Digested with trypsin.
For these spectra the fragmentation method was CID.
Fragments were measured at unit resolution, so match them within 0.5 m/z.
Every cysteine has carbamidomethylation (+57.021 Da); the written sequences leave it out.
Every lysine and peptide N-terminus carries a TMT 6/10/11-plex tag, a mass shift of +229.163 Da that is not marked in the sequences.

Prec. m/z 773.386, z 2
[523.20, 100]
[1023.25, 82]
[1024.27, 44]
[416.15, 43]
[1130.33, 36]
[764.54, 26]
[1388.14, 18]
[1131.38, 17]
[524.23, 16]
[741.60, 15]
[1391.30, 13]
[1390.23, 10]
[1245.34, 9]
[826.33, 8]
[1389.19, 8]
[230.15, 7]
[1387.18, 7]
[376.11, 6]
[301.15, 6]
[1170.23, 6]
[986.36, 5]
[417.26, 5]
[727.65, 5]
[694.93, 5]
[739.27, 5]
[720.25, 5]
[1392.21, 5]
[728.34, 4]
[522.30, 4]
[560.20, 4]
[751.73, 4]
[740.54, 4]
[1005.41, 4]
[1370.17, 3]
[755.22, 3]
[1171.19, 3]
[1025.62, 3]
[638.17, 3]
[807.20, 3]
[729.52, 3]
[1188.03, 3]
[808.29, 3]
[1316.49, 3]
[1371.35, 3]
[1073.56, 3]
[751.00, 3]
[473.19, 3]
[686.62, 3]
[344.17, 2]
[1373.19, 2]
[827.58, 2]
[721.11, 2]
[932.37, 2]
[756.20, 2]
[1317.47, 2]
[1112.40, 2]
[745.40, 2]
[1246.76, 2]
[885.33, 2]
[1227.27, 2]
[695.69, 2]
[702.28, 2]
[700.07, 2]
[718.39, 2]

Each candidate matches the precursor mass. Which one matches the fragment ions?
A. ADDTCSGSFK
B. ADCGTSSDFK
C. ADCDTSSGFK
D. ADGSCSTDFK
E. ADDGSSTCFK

(D)

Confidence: high, 99%
Peak assignments:
b1: 301.15
y1: 376.11
b2: 416.15
b2 13C: 417.26
b3: 473.19
y2: 523.20
y2 13C: 524.23
b4: 560.20
y3: 638.17
b5: 720.25
b5 13C: 721.11
y4: 739.27
precursor-H2O^2+: 764.54
b6: 807.20
y5: 826.33
y6: 986.36
b8-H2O: 1005.41
b8: 1023.25
b8 13C: 1024.27
y8-H2O: 1112.40
y8: 1130.33
y8 13C: 1131.38
b9: 1170.23
b9 13C: 1171.19
y9: 1245.34